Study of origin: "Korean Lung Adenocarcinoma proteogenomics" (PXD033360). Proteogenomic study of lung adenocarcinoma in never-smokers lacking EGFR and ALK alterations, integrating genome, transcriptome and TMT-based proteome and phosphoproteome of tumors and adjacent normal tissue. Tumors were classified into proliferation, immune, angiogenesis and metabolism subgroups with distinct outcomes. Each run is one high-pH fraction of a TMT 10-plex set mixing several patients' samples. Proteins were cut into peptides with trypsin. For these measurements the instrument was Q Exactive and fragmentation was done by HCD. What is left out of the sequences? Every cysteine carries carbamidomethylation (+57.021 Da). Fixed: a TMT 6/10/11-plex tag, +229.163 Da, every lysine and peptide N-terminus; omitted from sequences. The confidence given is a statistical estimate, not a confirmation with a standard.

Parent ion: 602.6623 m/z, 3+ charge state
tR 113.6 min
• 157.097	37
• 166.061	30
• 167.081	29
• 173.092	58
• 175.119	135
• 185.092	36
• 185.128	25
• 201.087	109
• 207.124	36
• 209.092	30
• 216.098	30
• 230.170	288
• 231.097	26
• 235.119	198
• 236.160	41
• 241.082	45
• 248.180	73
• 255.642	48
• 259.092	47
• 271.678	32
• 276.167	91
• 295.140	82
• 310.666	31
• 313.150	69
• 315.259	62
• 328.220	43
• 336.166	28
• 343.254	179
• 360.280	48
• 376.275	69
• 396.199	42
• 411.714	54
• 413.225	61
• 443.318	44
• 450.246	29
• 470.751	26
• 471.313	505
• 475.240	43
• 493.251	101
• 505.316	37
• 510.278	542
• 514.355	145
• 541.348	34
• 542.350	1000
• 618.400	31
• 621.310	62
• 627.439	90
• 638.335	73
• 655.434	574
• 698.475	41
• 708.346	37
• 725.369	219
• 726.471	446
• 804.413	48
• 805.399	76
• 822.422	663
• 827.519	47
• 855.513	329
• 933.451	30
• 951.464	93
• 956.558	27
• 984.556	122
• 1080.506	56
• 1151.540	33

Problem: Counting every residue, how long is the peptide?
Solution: Residue count: 14.

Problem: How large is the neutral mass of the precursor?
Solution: 1804.965 Da, calculated as (m/z − 1.00728) × 3.

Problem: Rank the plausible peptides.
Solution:
1. LQALAEEPSQPHTR (prob. 99%)

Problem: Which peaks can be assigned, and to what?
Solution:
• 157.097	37 [int PS-CO]
• 166.061	30 [none]
• 167.081	29 [int PS-H2O]
• 173.092	58 [int AE-CO]
• 175.119	135 [y1+]
• 185.092	36 [int PS]
• 185.128	25 [int AL]
• 201.087	109 [int AE]
• 207.124	36 [int PH-CO]
• 209.092	30 [none]
• 216.098	30 [int SQ]
• 230.170	288 [cleaved tag]
• 231.097	26 [int EE-CO]
• 235.119	198 [int PH]
• 236.160	41 [none]
• 241.082	45 [int EE-H2O]
• 248.180	73 [none]
• 255.642	48 [y4++]
• 259.092	47 [int EE]
• 271.678	32 [none]
• 276.167	91 [y2+]
• 295.140	82 [int PSQ-H2O]
• 310.666	31 [y5-H2O++]
• 313.150	69 [int PSQ]
• 315.259	62 [a1+]
• 328.220	43 [none]
• 336.166	28 [int PHT]
• 343.254	179 [b1+]
• 360.280	48 [none]
• 376.275	69 [none]
• 396.199	42 [y3-NH3+]
• 411.714	54 [y7++]
• 413.225	61 [y3+]
• 443.318	44 [a2+]
• 450.246	29 [none]
• 470.751	26 [none]
• 471.313	505 [b2+]
• 475.240	43 [none]
• 493.251	101 [y4-NH3+]
• 505.316	37 [none]
• 510.278	542 [y4+]
• 514.355	145 [a3+]
• 541.348	34 [none]
• 542.350	1000 [b3+]
• 618.400	31 [none]
• 621.310	62 [y5-NH3+]
• 627.439	90 [a4+]
• 638.335	73 [y5+]
• 655.434	574 [b4+]
• 698.475	41 [a5+]
• 708.346	37 [y6-NH3+]
• 725.369	219 [y6+]
• 726.471	446 [b5+]
• 804.413	48 [y7-H2O+]
• 805.399	76 [y7-NH3+]
• 822.422	663 [y7+]
• 827.519	47 [a6+]
• 855.513	329 [b6+]
• 933.451	30 [y8-H2O+]
• 951.464	93 [y8+]
• 956.558	27 [a7+]
• 984.556	122 [b7+]
• 1080.506	56 [y9+]
• 1151.540	33 [y10+]

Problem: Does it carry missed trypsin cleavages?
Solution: There are none.

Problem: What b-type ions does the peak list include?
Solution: b1, b2, b3, b4, b5, b6 and b7.

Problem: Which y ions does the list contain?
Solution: y1, y2, y3, y4, y5, y6, y7, y8, y9 and y10.

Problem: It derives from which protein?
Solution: Rho guanine nucleotide exchange factor 16 (ARHGEF16, Q5VV41), residues 177 to 190.